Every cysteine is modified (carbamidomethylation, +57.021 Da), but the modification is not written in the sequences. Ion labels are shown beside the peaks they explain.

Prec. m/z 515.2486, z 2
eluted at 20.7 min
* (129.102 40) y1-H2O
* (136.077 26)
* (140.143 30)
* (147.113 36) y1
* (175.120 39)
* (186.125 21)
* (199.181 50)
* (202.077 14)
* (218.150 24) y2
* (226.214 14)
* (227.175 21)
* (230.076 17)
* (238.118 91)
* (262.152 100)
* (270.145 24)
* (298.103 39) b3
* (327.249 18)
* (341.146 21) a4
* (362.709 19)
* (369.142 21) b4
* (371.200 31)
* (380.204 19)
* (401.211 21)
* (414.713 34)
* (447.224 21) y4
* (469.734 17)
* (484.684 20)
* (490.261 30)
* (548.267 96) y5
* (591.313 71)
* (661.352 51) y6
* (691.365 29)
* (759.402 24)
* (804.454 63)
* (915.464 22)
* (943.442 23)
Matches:
1. [Gln->pyro-Glu]-QADAITNDAK (99%)
Theoretical neutral mass: 1028.4775 Da | Precursor error: +5.0 ppm | Intensity explained: 28% | Cleavages seen: 6 of 9 | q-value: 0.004 | Stretches of unproven order: Q1-D3, N7-D8

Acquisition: Proteolysis was carried out with trypsin. Spectra were acquired by HCD fragmentation; the instrument was LTQ Orbitrap Elite.